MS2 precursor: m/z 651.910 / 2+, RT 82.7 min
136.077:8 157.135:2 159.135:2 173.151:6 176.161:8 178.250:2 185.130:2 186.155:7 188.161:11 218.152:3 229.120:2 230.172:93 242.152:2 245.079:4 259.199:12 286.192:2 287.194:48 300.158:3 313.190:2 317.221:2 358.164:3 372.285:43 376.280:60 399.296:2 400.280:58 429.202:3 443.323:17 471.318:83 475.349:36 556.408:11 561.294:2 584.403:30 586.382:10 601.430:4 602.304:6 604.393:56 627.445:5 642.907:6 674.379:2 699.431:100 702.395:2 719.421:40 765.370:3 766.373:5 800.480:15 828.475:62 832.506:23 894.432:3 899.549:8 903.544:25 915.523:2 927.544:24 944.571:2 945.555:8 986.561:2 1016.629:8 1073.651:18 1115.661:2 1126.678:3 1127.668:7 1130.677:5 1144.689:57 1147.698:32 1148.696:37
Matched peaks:
m/z 376.280: y1
m/z 475.349: y2
m/z 604.393: y3
m/z 719.421: y4
m/z 832.506: y5
m/z 903.544: y6
m/z 1016.629: y7
m/z 287.194: b1
m/z 400.280: b2
m/z 471.318: b3
m/z 584.403: b4
m/z 699.431: b5
m/z 828.475: b6
m/z 927.544: b7
m/z 586.382: y3-H2O
m/z 702.395: y4-NH3
m/z 259.199: a1
m/z 372.285: a2
m/z 443.323: a3
m/z 556.408: a4
m/z 800.480: a6
m/z 899.549: a7
m/z 642.907: precursor-H2O(2+)
m/z 157.135: internal LA-CO
m/z 185.130: internal LA
m/z 229.120: internal ID
m/z 245.079: internal DE
m/z 300.158: internal AID
m/z 358.164: internal IDE
m/z 429.202: internal AIDE
m/z 230.172: cleaved tag
Possible identities:
#1 [TMT6plex]-GLAIDEVK[TMT6plex] (near certain)
Calculated monoisotopic mass: 1301.7960 Da
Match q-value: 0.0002
From protein: CO-methylating acetyl-CoA synthase (Dhaf_2797, B8FXA2)
Position in protein: 551-558
Protein's organism: Desulfitobacterium hafniense
Order not fixed by the main ion series: none

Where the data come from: The origin of the sample is Desulfitobacterium hafniense DCB-2. Sample details: strain: DCB-2; material: cells; extract: OFF-Gel peptide fraction; fraction: 01. Peptides were produced with trypsin as the protease. Instrument: Orbitrap Fusion Lumos, HCD.